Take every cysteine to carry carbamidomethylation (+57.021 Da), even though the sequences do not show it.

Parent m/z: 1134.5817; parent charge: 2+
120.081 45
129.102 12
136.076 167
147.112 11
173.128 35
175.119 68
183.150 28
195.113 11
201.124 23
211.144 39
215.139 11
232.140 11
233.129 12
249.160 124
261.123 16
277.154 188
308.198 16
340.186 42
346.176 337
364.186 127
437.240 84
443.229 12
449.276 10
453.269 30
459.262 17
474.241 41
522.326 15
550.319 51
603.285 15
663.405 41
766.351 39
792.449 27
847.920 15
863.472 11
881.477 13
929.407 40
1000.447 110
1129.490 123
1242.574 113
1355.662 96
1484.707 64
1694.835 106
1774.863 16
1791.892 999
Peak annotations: 1791.892 is y15; 346.176 is b3-H2O; 277.154 is b2; 136.076 is imm(Y); 364.186 is b3; 249.160 is a2; 1129.490 is y9; 1242.574 is y10; 1000.447 is y8; 1694.835 is y14; 1355.662 is y11; 437.240 is internal PPLE; 175.119 is y1; 1484.707 is y12; 550.319 is internal PPLEL; 340.186 is internal PLE; 663.405 is internal PPLELL; 474.241 is y4; 929.407 is y7; 211.144 is internal IP; 766.351 is y6; 173.128 is internal LS-CO; 453.269 is internal PLEL; 183.150 is internal IP-CO; 201.124 is internal LS; 459.262 is b4-H2O; 1774.863 is y15-NH3; 308.198 is internal IPP; 847.920 is y14(2+); 603.285 is y5; 232.140 is y2; 195.113 is internal PP
Best hit: YLSIPPLELLEAYYENQGR (prob. 0.99)
Modifications: none
Chemical formula: C105H158N24O32
Share of listed intensity explained: 94%
Backbone bonds with an ion: 15 of 18

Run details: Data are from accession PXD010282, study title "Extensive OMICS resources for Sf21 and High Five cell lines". The study's record names Spodoptera frugiperda and Trichoplusia ni. The sample: strain: Sf21; material: cells; extract: tryptic peptides, high pH reversed-phase prefractionated; method: MaxQuant Andromeda peak list, HCD FTMS. Digestion enzyme: trypsin. Where isotope peaks gave a fragment's charge, it was converted to its singly charged m/z.